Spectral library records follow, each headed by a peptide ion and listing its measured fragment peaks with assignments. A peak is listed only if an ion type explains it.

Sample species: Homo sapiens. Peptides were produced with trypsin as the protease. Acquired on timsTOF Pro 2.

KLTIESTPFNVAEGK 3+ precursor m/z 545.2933
[315.166,8] (y3-H2O)
[333.176,16] (y3)
[404.211,17] (y4)
[431.226,33] (y8++)
[503.282,17] (y5)
[557.361,9] (a5)
[567.345,11] (b5-H2O)
[585.349,6] (b5)
[617.321,54] (y6)
[654.370,34] (b6-H2O)
[755.427,23] (b7-H2O)
[764.389,31] (y7)
[773.453,52] (b7)
[844.425,19] (y8-NH3)
[861.448,100] (y8)
Chance of being right: 99%

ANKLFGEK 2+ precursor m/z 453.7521
[333.175,9] (y3)
[410.239,4] (b4-NH3)
[427.266,5] (b4)
[445.242,20] (prec-NH3++)
[480.244,26] (y4)
[557.303,5] (b5-NH3)
[574.329,3] (b5)
[575.314,10] (y5-H2O)
[593.327,43] (y5)
[631.357,2] (b6)
[704.401,6] (y6-NH3)
[721.419,39] (y6)
[760.397,10] (b7)
[818.444,3] (y7-NH3)
[835.460,32] (y7)
[906.502,100] (prec)
Chance of being right: 99%